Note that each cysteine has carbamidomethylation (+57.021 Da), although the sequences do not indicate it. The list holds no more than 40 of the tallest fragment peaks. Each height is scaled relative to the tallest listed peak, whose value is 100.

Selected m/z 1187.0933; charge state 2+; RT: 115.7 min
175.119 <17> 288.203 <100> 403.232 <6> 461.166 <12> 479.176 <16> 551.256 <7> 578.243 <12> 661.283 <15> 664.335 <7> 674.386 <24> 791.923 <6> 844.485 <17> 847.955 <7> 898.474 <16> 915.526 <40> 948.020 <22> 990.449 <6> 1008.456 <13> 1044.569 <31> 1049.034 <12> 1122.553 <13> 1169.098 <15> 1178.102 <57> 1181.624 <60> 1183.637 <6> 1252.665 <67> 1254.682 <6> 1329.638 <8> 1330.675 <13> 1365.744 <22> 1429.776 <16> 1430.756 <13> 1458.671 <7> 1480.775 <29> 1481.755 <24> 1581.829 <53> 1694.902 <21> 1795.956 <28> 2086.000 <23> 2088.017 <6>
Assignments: 175.119 y1 | 288.203 y2 | 403.232 y3 | 674.386 y6 | 844.485 y8 | 915.526 y9 | 1044.569 y10 | 1181.624 y11 | 1252.665 y12 | 1365.744 y13 | 1480.775 y14 | 1581.829 y15 | 1694.902 y16 | 847.955 y16(2+) | 1795.956 y17 | 898.474 y17(2+) | 948.020 y18(2+) | 1049.034 y20(2+) | 479.176 b4 | 578.243 b5 | 1008.456 b9 | 1329.638 b12 | 1458.671 b13 | 2086.000 b20 | 461.166 b4-18 | 661.283 b6-18 | 990.449 b9-18 | 1178.102 precursor-18(2+)
Candidate sequences:
1. EFSDVTLTDIAHEAGISLADLR: 0.99
Elemental formula: C103H165N27O37
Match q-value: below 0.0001
Precursor neutral mass: 2372.172 Da
Stretches of unproven order: E1-F2, S3-D4, G15-I16, S17-A19

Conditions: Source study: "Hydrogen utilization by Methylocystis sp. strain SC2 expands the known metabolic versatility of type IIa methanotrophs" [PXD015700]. Species of origin: Methylocystis hydrogenophila. The study tests whether the type IIa methanotroph Methylocystis sp. strain SC2 can use hydrogen together with methane to raise biomass and protein yield. Cultures were grown at different CH4/O2 ratios with or without added H2, and their proteomes were compared by label-free proteomics. Proteins were subjected to digestion with trypsin. Acquisition instrument: Q Exactive.